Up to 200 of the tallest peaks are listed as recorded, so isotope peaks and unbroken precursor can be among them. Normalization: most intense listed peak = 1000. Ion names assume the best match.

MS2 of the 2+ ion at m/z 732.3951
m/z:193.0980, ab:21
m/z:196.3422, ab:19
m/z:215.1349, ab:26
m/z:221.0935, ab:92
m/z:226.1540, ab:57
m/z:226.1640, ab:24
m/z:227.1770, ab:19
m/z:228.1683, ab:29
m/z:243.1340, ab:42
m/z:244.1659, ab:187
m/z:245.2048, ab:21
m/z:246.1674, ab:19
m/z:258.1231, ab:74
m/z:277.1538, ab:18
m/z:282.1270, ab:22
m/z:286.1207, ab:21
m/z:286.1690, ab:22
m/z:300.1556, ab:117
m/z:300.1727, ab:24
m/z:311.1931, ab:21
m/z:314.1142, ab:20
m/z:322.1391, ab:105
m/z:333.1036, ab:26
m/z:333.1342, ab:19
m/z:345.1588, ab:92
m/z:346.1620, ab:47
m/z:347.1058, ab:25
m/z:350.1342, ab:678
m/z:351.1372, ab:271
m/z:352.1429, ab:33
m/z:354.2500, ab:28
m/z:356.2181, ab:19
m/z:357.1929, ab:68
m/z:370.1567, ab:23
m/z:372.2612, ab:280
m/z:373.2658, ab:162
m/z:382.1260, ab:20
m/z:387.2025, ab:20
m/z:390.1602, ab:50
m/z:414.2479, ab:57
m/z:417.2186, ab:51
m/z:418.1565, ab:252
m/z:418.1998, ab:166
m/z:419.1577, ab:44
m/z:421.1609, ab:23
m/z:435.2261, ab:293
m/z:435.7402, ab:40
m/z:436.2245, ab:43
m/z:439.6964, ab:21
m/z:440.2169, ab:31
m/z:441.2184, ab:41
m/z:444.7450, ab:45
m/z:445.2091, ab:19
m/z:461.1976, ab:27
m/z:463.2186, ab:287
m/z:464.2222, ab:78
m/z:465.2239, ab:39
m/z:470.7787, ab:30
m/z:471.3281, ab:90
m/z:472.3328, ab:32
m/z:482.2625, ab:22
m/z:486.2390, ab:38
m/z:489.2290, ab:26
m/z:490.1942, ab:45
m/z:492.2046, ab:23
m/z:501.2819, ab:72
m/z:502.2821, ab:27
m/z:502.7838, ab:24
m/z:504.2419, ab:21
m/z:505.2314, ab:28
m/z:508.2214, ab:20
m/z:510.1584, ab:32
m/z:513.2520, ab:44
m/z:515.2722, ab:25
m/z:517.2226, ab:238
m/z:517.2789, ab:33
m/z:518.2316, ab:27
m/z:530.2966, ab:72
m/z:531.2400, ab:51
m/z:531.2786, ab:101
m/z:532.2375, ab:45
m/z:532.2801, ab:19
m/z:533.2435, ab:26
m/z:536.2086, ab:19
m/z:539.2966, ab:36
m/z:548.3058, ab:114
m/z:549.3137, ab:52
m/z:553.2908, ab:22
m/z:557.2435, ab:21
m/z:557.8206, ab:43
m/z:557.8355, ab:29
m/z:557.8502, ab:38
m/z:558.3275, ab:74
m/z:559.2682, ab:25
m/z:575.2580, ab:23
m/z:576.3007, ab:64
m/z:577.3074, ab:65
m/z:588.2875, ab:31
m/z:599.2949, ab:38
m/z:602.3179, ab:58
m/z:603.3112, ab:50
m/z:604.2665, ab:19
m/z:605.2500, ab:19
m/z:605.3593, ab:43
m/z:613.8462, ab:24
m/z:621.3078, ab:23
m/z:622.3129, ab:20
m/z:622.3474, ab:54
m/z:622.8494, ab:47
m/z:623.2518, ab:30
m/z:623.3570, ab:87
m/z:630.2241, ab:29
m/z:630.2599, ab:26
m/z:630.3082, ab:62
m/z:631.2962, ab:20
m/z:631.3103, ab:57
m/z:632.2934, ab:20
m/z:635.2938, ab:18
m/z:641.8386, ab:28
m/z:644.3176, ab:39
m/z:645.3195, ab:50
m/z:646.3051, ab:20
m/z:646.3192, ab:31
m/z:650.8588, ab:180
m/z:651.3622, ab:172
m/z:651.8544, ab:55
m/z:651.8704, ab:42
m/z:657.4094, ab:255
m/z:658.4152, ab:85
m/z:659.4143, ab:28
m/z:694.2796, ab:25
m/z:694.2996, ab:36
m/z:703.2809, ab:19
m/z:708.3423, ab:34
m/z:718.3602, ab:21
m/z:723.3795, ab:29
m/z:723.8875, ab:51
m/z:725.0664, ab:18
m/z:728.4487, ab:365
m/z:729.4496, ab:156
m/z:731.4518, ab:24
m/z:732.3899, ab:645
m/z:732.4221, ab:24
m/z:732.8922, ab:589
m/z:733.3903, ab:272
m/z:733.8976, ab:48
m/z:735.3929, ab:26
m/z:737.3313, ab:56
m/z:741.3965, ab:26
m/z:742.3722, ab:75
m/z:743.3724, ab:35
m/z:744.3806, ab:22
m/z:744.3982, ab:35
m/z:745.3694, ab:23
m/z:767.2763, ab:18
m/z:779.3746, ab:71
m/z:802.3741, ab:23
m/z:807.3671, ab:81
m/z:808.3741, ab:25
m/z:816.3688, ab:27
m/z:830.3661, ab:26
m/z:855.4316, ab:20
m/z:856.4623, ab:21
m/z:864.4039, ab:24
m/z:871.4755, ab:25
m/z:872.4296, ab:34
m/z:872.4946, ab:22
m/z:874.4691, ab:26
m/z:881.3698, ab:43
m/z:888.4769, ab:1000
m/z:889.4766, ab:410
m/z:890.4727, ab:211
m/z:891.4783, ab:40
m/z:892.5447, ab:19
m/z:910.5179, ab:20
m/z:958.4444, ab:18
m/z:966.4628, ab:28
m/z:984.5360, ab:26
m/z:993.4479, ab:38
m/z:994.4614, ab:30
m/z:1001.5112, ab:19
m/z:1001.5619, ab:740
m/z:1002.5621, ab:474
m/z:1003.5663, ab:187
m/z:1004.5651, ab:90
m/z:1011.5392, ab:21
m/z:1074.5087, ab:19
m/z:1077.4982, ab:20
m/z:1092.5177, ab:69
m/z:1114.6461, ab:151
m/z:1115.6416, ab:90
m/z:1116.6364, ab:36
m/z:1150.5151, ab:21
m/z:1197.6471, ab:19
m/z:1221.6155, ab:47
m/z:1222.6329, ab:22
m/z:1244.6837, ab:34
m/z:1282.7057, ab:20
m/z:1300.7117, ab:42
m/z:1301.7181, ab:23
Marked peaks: none
Rank 1: no peptide assigned
Precursor neutral mass: 1462.776 Da

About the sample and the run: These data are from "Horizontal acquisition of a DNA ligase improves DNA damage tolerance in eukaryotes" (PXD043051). The sample originates from Adineta vaga. Experimental condition: material: whole animal soluble protein extract. Protein cleavage by trypsin. Instrument | timsTOF Pro.